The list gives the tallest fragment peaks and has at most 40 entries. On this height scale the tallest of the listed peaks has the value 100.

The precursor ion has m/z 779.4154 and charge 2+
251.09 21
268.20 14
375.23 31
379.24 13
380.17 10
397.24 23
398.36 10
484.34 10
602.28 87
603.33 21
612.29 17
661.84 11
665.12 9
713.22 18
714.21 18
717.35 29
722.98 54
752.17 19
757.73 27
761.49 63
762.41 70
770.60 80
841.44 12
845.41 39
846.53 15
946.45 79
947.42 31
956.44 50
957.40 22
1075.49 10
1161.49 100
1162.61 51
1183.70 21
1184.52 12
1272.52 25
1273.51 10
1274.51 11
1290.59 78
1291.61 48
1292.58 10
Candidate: [+26.0157]-LKESQTQDNITVR
ID confidence: uncertain
Neutral mass: 1556.816 Da
Annotation: 1161.49: y10 | 602.28: y5 | 770.60: precursor-H2O++ | 946.45: y8 | 1290.59: y11 | 1162.61: y10 isotope | 956.44: b8 | 1291.61: y11 isotope | 845.41: y7 | 375.23: y3 | 947.42: y8 isotope | 717.35: y6 | 1272.52: y11-H2O | 397.24: b3 | 957.40: b8 isotope | 251.09: b2-NH3 | 1183.70: b10 | 603.33: y5 isotope | 713.22: b6 | 612.29: b5 | 846.53: y7 isotope | 268.20: b2 | 379.24: b3-H2O | 841.44: b7 | 1184.52: b10 isotope | 1273.51: y11-H2O isotope | 484.34: b4

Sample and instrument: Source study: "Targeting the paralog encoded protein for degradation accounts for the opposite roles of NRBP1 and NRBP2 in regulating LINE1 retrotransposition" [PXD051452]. This sample is of Homo sapiens origin. Experimental condition: strain: MCF-7; material: cells; extract: immunoprecipitate, in-gel trypsin digest. Protease used: trypsin. MS2 resolution: low (0.5 m/z tolerance).